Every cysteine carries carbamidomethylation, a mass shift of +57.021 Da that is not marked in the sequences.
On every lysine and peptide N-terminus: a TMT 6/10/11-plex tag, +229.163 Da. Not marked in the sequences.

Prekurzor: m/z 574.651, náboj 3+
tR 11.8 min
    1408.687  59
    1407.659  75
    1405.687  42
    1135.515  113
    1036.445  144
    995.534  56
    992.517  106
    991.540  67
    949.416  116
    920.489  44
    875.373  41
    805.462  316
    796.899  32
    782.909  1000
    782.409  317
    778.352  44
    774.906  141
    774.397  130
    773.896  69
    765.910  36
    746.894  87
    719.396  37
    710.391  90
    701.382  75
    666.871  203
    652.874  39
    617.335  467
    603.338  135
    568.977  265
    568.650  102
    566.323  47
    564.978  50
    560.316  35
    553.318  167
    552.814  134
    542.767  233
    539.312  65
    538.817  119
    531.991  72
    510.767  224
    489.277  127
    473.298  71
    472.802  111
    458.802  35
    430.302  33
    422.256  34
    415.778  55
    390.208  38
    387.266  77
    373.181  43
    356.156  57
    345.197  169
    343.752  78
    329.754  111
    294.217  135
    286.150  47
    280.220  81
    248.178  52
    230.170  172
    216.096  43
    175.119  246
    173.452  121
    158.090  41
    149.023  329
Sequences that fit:
- KVSGNCEVSQR (very high)
PTMs: only the fixed ones
Calculated mass: 1720.9296 Da
Intensity explained: 40%
Bonds covered: 10 of 10
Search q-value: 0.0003
Precursor neutral mass: 1720.931 Da
Order not fixed by the main ion series: none
Peak identities: 175.12 is y1; 390.21 is y3; 489.28 is y4; 778.35 is y6; 949.42 is y8; 1036.45 is y9; 1135.52 is y10; 294.22 is b1^2+; 343.75 is b2^2+; 387.27 is b3^2+; 415.78 is b4^2+; 472.80 is b5^2+; 552.81 is b6^2+; 617.34 is b7^2+; 666.87 is b8^2+; 710.39 is b9^2+; 158.09 is y1-17; 286.15 is y2-17; 373.18 is y3-17; 875.37 is y7-17; 701.38 is b9-18^2+; 765.91 is b10-17^2+; 568.65 is parent-18^3+; 568.98 is parent-17^3+; 230.17 is whole tag; 553.32 is b6^2+ iso1

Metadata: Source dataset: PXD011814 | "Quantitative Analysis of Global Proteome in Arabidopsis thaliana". The sample is from Arabidopsis thaliana. Conditions of this sample: material: seedling. Peptides were produced with trypsin as the protease. Precursors were fragmented using HCD; instrument: Q Exactive.